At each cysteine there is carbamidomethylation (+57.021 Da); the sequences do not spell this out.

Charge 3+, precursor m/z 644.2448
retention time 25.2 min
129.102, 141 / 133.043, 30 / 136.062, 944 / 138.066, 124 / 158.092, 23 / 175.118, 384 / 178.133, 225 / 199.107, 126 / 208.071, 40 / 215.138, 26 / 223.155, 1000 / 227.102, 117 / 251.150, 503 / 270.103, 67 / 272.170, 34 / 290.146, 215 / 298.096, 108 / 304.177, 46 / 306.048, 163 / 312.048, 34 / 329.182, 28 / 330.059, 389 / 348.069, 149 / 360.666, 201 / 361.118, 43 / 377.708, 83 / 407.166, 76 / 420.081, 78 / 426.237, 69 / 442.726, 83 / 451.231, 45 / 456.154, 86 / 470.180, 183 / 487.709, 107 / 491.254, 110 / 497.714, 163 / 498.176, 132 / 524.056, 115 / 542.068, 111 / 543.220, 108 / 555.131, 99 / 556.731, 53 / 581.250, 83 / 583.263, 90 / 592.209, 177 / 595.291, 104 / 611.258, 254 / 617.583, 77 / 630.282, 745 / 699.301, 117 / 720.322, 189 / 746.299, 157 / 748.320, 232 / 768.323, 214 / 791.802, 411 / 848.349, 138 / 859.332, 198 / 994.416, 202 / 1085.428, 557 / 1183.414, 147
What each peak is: 175.118: y1, 290.146: y2, 630.282: y5, 1183.414: y9, 592.209: y9++, 251.150: b2, 451.231: b4, 611.258: b5, 748.320: b6, 487.709: b8++, 158.092: y1-NH3, 699.301: y6-H3PO4, 859.332: y7-H3PO4, 1085.428: y9-H3PO4, 543.220: y9-H3PO4++, 791.802: y13-H3PO4++, 848.349: y14-H3PO4++, 304.177: b3-H2O, 223.155: a2, 583.263: a5, 720.322: a6, 199.107: PE-CO internal, 227.102: PE internal, 270.103: CH-CO internal, 298.096: CH internal, 361.118: AEC internal, 498.176: AECH internal, 133.043: imm. C(cam)
Candidates: {"HIAECHPECS[Phospho]PNEDR": "99%"}
Formula: C73H112N25O31PS2 | Precursor error: -0.5 ppm | Explained intensity: 58% | Bond coverage: 8 of 14 | From protein: Zinc finger protein 521 (ZNF521, Q96K83) | Location: 264-278 | Organism: Homo sapiens

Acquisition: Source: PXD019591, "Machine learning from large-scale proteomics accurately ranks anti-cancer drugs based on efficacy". Taxon: Homo sapiens. Experimental condition: material: cancer cell line. Protein cleavage by trypsin. Measurements were performed with Q Exactive Plus as the instrument.